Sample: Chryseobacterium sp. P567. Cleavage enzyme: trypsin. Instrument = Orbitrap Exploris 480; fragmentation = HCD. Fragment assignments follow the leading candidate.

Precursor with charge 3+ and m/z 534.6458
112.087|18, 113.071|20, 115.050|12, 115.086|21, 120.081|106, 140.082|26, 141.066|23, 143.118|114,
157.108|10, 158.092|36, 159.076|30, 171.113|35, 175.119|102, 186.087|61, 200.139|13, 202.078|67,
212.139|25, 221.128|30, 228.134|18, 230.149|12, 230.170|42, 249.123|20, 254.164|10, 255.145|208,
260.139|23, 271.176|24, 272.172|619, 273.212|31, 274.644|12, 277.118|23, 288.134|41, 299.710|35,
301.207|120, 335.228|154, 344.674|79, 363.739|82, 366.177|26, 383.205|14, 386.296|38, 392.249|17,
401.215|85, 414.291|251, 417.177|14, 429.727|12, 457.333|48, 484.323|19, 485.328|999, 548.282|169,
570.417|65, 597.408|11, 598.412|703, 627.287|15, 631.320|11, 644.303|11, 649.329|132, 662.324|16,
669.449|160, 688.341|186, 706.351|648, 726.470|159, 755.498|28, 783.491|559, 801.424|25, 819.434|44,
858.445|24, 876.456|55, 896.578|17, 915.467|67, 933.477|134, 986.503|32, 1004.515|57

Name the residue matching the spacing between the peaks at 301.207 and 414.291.
The separation is 113.084, consistent with leucine or isoleucine (L/I) at residue mass 113.084.

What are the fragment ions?
175.119: y(1) +R
272.172: y(2) +P
401.215: y(3) +E
548.282: y(4) +F
274.644: y(4)²⁺
649.329: y(5) +T
706.351: y(6) +G
819.434: y(7) +L
876.456: y(8) +G
933.477: y(9) +G
1004.515: y(10) +A
301.207: b(1) +[TMT6plex]-A
414.291: b(2) +I
485.328: b(3) +A
598.412: b(4) +I
669.449: b(5) +A
726.470: b(6) +G
783.491: b(7) +G
896.578: b(8) +L
157.108: y(1)-H2O
158.092: y(1)-NH3
255.145: y(2)-NH3
383.205: y(3)-H2O
631.320: y(5)-H2O
688.341: y(6)-H2O
344.674: y(6)-H2O²⁺
801.424: y(7)-H2O
858.445: y(8)-H2O
429.727: y(8)-H2O²⁺
915.467: y(9)-H2O
986.503: y(10)-H2O
273.212: a(1)
386.296: a(2)
457.333: a(3)
570.417: a(4)
755.498: a(7)
115.050: int. GG
141.066: int. GT-H2O
143.118: int. GL-CO
159.076: int. GT
171.113: int. GL
186.087: int. AGG
221.128: int. TF-CO
228.134: int. GGL
249.123: int. TF
277.118: int. FE
112.087: imm R-NH3
120.081: imm F
230.170: intact tag

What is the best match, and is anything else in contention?
[TMT6plex]-AIAIAGGLGTFEPR
Match confidence: 0.99

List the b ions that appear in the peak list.
b1, b2, b3, b4, b5, b6, b7 and b8.

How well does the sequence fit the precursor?
m/z (calc) = 534.6453; error = +1.0 ppm.